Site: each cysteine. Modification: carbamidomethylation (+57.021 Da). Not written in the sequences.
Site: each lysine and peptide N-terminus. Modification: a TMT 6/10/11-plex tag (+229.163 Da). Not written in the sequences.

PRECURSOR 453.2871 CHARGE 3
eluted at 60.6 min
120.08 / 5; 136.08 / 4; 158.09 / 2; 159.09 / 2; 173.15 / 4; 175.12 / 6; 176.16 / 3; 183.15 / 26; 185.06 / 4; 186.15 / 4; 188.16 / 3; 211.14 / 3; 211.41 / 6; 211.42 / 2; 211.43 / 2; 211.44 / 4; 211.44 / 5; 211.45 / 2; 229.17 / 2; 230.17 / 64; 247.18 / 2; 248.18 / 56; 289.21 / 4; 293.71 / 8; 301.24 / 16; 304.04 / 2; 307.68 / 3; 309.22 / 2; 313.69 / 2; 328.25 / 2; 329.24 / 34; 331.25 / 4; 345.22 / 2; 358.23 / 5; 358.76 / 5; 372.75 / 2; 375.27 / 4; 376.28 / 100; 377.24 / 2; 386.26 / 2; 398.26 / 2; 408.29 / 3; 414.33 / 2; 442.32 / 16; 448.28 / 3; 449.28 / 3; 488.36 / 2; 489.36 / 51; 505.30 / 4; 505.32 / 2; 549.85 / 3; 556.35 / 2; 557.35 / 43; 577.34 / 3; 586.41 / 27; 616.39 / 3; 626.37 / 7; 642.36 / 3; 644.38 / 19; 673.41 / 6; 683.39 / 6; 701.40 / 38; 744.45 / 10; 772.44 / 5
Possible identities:
- VLDSGAPIK 0.99
Elemental formula: C56[13C]8H110N12[15N]2O17
Theoretical neutral mass: 1356.8382 Da
Mass error: +0.9 ppm
Backbone bonds with an ion: 8 of 8
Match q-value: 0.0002
From protein: ATP synthase F(1) complex catalytic subunit beta, mitochondrial (Atp5f1b, P56480)
Organism: Mus musculus
Residues the ladder does not order: none
Ion assignments:
int(PI-CO): 183.15
int(PI): 211.14
intact tag: 230.17
y(3)++: 293.71
a(1): 301.24
b(1): 329.24
y(1): 376.28
a(2): 414.33
b(2): 442.32
y(2): 489.36
b(3): 557.35
y(3): 586.41
a(4): 616.39
b(4)-H2O: 626.37
b(4): 644.38
a(5): 673.41
b(5)-H2O: 683.39
b(5): 701.40
a(6): 744.45
b(6): 772.44

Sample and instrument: This sample is of Mus musculus origin. The sample: material: liver. The proteins had been digested by trypsin. Acquisition was done on Q Exactive HF.